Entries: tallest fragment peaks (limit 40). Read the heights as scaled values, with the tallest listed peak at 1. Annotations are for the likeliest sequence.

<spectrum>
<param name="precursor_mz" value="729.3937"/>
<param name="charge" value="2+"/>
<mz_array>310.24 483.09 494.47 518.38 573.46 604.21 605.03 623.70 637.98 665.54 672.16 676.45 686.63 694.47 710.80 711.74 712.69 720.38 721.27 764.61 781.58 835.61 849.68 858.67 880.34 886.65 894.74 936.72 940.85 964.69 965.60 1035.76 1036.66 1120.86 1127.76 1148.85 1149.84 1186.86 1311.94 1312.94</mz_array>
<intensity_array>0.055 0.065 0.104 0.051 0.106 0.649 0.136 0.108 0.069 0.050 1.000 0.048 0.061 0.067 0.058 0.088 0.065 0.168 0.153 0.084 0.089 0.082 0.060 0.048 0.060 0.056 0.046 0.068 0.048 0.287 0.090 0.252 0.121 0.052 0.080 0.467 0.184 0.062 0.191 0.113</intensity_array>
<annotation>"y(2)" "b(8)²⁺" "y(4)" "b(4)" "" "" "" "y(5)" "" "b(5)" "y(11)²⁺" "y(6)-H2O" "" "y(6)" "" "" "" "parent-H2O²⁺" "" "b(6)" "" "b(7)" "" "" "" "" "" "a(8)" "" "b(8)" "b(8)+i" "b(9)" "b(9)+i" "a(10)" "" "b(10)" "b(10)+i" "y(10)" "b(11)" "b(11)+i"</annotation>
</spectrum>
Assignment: DRFVFVAEALYK - 99%
Chemical formula: C70H104N16O18; Monoisotopic mass: 1456.7715 Da; Error: +1.0 ppm; Intensity explained: 67%; Bonds covered: 10 of 11; Order not shown by the fragments: F3-V4

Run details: Taxonomy: Selaginella moellendorffii. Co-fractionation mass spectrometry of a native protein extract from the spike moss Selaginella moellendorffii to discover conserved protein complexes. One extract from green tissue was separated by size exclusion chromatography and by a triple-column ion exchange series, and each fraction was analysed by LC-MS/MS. Sample conditions: run type: fraction series; material: green tissue; extract: native protein extract, size exclusion chromatography; fraction: SEC fraction 05. Proteins were digested with trypsin. Which instrument? Orbitrap Fusion Lumos. The fragment scans are low resolution (about ±0.5 m/z).